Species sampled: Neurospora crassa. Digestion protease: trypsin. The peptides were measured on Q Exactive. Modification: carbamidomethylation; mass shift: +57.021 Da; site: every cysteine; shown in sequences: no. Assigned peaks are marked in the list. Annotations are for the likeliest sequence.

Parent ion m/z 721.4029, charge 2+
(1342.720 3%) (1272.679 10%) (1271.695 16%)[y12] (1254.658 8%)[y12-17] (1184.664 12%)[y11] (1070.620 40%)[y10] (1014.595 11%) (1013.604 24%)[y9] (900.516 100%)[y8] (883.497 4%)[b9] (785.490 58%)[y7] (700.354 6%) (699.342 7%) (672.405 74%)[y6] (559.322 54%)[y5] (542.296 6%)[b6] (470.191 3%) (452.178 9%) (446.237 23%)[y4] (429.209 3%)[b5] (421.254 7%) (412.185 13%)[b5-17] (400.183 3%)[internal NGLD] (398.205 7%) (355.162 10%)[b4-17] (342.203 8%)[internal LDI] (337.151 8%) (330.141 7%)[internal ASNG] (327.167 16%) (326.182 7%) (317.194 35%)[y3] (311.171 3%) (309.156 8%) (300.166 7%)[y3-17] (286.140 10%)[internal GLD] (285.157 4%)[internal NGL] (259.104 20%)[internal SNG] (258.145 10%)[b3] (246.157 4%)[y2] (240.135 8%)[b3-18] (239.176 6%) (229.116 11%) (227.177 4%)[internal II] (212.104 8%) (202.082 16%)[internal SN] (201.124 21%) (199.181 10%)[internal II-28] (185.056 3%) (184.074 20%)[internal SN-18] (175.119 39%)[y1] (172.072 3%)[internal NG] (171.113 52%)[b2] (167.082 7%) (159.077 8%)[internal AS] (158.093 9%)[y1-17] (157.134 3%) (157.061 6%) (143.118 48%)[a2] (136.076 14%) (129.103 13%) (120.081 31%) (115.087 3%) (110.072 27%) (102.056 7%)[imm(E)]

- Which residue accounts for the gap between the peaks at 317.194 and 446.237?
  The separation is 129.043, consistent with glutamate (E) at residue mass 129.043.

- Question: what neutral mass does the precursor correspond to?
  Result 1440.791 Da; calc: (m/z − 1.00728) × 2.

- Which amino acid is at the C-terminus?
  R (arginine).

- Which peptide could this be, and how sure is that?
  VASNGLDIILEAAR (almost certain)

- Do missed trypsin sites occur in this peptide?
  No missed cleavages.

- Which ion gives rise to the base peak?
  At m/z 900.516 the ion is y8, which denotes the last 8 residues (DIILEAAR), charge 1+.